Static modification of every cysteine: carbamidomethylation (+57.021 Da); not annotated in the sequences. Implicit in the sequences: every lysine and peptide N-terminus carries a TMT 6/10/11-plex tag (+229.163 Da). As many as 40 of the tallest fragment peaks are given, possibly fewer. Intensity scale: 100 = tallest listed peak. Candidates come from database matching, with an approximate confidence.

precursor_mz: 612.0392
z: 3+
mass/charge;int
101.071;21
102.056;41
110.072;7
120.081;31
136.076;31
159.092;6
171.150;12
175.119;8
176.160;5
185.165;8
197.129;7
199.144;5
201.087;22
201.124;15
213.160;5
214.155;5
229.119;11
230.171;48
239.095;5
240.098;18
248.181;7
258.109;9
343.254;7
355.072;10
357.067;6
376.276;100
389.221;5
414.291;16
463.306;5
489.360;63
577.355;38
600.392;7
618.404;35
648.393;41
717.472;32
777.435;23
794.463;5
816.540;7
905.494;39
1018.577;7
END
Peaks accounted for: {"y1 +K": 376.276, "y2 +L": 489.360, "y3 +E": 618.404, "y4 +V": 717.472, "y5 +V": 816.540, "b1 +L": 343.254, "b2 +A": 414.291, "b3 +Y": 577.355, "b4 +A": 648.393, "b5 +E": 777.435, "b6 +Q": 905.494, "b7 +L": 1018.577, "y3-H2O": 600.392, "int. VV-CO": 171.150, "int. LV-CO": 185.165, "int. VV": 199.144, "int. AE": 201.087, "int. VE-CO": 201.124, "int. LV": 213.160, "int. VE": 229.119, "int. EQ-H2O": 240.098, "int. EQ": 258.109, "imm Q": 101.071, "imm E": 102.056, "imm Y": 136.076, "tag ion": 230.171}
Proposed sequence: LAYAEQLVVELK
Conf.: firm, 99%
Modifications: only the fixed ones
Formula: C80[13C]8H146N16[15N]2O23
Monoisotopic mass: 1833.1017 Da
Explained intensity: 85%
Bonds covered: 11 of 11
Order taken from the database: none

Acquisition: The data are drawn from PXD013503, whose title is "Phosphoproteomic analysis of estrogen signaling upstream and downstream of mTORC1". This one is from Homo sapiens. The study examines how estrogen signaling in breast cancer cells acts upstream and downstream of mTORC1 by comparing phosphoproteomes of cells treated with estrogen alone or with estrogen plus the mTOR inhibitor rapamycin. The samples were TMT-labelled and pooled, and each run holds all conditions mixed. The sample: strain: MCF-7; material: cells; mixed conditions: estrogen; estrogen plus rapamycin. Instrument used: Q Exactive.